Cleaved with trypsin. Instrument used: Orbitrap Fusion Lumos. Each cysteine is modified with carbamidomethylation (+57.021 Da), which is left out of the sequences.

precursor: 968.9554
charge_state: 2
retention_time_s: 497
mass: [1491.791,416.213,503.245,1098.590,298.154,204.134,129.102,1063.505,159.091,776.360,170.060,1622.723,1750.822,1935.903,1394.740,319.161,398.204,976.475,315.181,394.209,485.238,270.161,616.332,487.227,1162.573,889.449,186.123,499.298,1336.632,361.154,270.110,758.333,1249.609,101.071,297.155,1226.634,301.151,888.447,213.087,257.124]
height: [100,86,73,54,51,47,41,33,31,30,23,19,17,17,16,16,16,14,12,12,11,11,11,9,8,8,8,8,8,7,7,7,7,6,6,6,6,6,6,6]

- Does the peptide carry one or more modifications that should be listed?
  No modification to report.

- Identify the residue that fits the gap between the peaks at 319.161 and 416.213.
  Taking the difference yields 97.052, in agreement with proline (P), residue mass 97.053.

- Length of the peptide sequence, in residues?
  Residues: 18.

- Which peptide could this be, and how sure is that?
  WKGDNSSVSSLCISPDGK
P(correct): 99%

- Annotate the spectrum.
  204.134 y2, 319.161 y3, 416.213 y4, 503.245 y5, 616.332 y6, 776.360 y7, 889.449 y8, 976.475 y9, 1063.505 y10, 1162.573 y11, 1249.609 y12, 1336.632 y13, 1622.723 y16, 1750.822 y17, 315.181 b2, 487.227 b4, 129.102 y1-H2O, 186.123 y2-H2O, 301.151 y3-H2O, 398.204 y4-H2O, 485.238 y5-H2O, 298.154 b2-NH3, 213.087 internal PD, 270.110 internal PDG, 361.154 internal SLC, 159.091 W immonium

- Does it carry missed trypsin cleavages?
  1 missed, following K2.

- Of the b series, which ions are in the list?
  b2 and b4.